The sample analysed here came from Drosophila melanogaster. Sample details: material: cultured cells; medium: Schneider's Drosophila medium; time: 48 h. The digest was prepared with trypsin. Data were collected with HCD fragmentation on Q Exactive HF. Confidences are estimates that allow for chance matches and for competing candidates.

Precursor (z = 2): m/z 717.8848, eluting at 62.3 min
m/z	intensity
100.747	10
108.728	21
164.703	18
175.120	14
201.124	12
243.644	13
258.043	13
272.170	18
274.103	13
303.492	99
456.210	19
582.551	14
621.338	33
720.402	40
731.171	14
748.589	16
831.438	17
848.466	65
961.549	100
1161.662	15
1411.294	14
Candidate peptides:
1. TGDSLLQVFALDR (99%)
Modified residues: none; Formula: C63H103N17O21; Explained intensity: 57%; Bonds covered: 6 of 12; Precursor neutral mass: 1433.755 Da
Interpreted peaks: 175.120 -> y1; 201.124 -> int(SL); 274.103 -> b3; 456.210 -> b5-18; 621.338 -> y5; 720.402 -> y6; 831.438 -> y7-17; 848.466 -> y7; 961.549 -> y8; 1161.662 -> y10